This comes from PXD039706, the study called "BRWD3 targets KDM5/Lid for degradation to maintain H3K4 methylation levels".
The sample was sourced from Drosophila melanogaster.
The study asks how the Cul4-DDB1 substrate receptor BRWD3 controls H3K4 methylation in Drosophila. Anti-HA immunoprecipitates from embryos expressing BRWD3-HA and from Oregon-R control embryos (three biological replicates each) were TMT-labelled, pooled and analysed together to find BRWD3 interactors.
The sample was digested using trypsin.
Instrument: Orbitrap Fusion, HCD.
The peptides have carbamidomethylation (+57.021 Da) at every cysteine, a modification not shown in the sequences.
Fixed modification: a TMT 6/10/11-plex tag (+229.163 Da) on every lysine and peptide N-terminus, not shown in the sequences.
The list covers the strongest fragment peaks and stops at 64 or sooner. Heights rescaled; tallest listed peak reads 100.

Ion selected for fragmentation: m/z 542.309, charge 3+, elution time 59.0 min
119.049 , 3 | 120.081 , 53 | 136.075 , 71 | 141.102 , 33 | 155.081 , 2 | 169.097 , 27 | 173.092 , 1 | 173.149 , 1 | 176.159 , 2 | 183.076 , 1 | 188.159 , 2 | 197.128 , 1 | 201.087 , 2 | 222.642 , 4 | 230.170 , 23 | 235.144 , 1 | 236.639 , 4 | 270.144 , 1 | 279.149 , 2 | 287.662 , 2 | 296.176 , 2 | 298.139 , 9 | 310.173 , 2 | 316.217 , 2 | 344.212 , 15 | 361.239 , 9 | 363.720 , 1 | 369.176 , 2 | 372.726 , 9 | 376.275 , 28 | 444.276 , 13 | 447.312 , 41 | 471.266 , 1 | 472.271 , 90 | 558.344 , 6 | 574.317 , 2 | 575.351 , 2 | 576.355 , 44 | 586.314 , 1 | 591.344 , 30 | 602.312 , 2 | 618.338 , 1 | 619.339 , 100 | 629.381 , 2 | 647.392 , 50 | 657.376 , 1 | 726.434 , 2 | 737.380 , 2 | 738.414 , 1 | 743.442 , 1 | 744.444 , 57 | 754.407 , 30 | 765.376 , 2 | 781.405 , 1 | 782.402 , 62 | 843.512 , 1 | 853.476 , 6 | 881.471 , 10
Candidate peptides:
* NQFYVPAEAK (near certain, 99%)
Explained intensity: 94%; Precursor neutral mass: 1623.905 Da; Order not fixed by the main ion series: none
Marked peaks:
imm. F	120.081
imm. Y	136.075
internal PA-CO	141.102
internal PA	169.097
internal AE-CO	173.092
internal AE-H2O	183.076
internal VP	197.128
internal AE	201.087
cleaved tag	230.170
internal PAE	298.139
a1	316.217
b1	344.212
y5-H2O²⁺	363.720
internal PAEA	369.176
y5²⁺	372.726
y1	376.275
a2	444.276
y2	447.312
b2	472.271
y3-H2O	558.344
y3	576.355
a3	591.344
b3-NH3	602.312
b3	619.339
y4-H2O	629.381
y4	647.392
y5-H2O	726.434
y5	744.444
a4	754.407
b4-NH3	765.376
b4	782.402
y6	843.512
a5	853.476
b5	881.471